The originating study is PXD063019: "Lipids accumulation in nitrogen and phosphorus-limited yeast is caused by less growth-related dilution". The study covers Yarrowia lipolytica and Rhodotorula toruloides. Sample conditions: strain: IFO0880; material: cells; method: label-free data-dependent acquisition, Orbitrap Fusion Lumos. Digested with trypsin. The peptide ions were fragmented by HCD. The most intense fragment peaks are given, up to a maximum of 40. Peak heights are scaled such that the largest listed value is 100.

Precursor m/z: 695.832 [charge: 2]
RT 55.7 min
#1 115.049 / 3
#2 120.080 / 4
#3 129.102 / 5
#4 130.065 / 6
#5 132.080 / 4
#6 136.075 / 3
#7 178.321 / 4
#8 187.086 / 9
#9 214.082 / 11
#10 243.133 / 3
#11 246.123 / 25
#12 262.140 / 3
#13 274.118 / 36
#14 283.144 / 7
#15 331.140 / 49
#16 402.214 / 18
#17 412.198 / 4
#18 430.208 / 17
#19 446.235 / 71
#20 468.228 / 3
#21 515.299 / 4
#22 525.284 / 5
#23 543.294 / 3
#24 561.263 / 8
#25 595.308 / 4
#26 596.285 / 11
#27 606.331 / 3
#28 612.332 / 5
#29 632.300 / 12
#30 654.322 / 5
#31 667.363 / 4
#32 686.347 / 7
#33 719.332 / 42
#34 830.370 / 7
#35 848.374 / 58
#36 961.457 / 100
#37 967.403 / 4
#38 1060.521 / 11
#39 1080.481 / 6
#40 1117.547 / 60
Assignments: 446.24 [y4] | 561.26 [y5 +D] | 632.30 [y6 +A] | 719.33 [y7 +S] | 848.37 [y8 +E] | 961.46 [y9 +L] | 1060.52 [y10 +V] | 1117.55 [y11 +G] | 274.12 [b2 +SW] | 331.14 [b3 +G] | 430.21 [b4 +V] | 543.29 [b5 +L] | 830.37 [y8-H2O] | 412.20 [b4-H2O] | 525.28 [b5-H2O] | 654.32 [b6-H2O] | 246.12 [a2] | 402.21 [a4] | 515.30 [a5] | 243.13 [LE internal]
Candidate peptides:
#1 SWGVLESADPSSR: near certain
Chemical formula: C59H91N17O22; Monoisotopic mass: 1389.6525 Da; Explained intensity: 83%; Backbone bonds with an ion: 8 of 12; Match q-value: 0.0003; Precursor neutral mass: 1389.649 Da; Order not shown by the fragments: S1-W2, P10-R13